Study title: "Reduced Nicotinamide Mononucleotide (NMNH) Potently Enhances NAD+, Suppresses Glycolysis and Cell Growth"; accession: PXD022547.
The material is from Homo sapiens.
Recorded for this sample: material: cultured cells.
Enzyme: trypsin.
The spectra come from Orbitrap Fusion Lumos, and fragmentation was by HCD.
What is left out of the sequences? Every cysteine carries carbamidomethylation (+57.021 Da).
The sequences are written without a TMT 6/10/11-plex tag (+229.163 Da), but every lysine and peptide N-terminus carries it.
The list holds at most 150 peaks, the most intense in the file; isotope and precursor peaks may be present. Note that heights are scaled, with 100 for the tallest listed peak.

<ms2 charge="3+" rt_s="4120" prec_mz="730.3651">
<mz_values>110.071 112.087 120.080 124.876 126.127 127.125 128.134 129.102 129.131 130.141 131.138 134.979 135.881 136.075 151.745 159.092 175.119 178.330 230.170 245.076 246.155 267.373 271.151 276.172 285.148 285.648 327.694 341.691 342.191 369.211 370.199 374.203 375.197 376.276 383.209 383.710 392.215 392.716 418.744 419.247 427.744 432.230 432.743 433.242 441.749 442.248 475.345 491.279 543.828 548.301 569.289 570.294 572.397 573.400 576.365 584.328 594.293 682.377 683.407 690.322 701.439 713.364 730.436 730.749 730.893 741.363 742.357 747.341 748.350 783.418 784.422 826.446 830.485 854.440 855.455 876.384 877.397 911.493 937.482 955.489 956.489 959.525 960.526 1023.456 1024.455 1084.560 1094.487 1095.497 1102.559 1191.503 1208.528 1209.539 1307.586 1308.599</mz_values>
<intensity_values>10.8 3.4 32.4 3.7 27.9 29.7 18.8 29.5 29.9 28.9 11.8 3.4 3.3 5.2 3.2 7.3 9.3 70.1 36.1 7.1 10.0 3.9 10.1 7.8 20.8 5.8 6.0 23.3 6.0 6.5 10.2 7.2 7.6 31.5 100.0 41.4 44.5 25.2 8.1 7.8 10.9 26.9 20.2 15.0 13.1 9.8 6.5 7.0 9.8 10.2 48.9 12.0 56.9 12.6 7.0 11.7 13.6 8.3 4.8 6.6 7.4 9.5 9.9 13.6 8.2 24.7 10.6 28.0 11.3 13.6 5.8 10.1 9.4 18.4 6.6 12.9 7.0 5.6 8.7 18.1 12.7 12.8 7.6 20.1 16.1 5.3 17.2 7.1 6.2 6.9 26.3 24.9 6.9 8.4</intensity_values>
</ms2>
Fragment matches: y1 = 175.119 | y2 = 246.155 | y3 = 375.197 | y5 = 690.322 | y6 = 747.341 | y7 = 876.384 | y8 = 1023.456 | y9 = 1094.487 | y10 = 1208.528 | y11 = 1307.586 | b2 = 432.230 | b3 = 569.289 | b3++ = 285.148 | b4 = 682.377 | b4++ = 341.691 | b5 = 783.418 | b5++ = 392.215 | b6++ = 441.749 | b7++ = 491.279 | b8++ = 548.301 | y10-NH3 = 1191.503 | b5-H2O++ = 383.209 | b6-H2O++ = 432.743 | b11-NH3++ = 713.364 | immonium H = 110.071 | immonium R-NH3 = 112.087 | immonium F = 120.080 | immonium W = 159.092 | cleaved tag = 230.170 | reporter = 126.127 | reporter = 127.125 | reporter = 128.134 | reporter = 129.131 | reporter = 130.141 | reporter = 131.138 | b3++ isotope = 285.648 | b4++ isotope = 342.191 | b5-H2O++ isotope = 383.710 | b5++ isotope = 392.716 | b6-H2O++ isotope = 433.242 | b6++ isotope = 442.248 | b3 isotope = 570.294 | y6 isotope = 748.350 | b5 isotope = 784.422 | y8 isotope = 1024.455 | y9 isotope = 1095.497 | y10 isotope = 1209.539 | y11 isotope = 1308.599
Top candidate: SDHLTVVNAFEGWEEAR
Assignment confidence: confident, 99%
Molecular formula: C94[13C]4H146N25[15N]O31; Monoisotopic mass: 2188.0752 Da; Source protein: ATP-dependent DNA/RNA helicase DHX36 (DHX36, Q9H2U1); Protein positions: 754-770; Taxon: Homo sapiens; Observed mass: 2188.073 Da; Residues the ladder does not order: S1-D2, W13-E14